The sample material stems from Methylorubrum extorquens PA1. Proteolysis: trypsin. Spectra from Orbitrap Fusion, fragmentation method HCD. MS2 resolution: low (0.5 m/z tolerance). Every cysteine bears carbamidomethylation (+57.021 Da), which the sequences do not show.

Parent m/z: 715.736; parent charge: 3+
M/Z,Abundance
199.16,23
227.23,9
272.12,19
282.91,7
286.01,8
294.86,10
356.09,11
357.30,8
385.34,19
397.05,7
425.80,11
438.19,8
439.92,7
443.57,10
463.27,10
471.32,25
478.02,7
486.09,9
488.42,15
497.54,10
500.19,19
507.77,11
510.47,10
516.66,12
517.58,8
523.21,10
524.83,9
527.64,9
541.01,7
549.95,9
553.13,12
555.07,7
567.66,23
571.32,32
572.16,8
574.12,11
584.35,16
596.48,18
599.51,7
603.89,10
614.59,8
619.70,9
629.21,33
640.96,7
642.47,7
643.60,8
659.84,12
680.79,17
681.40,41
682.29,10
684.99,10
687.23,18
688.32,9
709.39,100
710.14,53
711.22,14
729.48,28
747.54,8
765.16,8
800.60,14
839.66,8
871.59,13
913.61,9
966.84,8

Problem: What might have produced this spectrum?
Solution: LLTSLAAFTALTAAASAADLPR
P(correct): 0.99

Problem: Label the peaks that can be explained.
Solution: 272.12 -> y2 +PR | 385.34 -> y3 +L | 500.19 -> y4 +D | 571.32 -> y5 +A | 642.47 -> y6 +A | 729.48 -> y7 +S | 800.60 -> y8 +A | 871.59 -> y9 +A | 614.59 -> y13++ | 227.23 -> b2 +LL | 599.51 -> b6 | 709.39 -> b15++ | 765.16 -> y16-H2O++ | 510.47 -> b5-H2O | 629.21 -> b13-H2O++ | 199.16 -> a2 | 572.16 -> y5 13C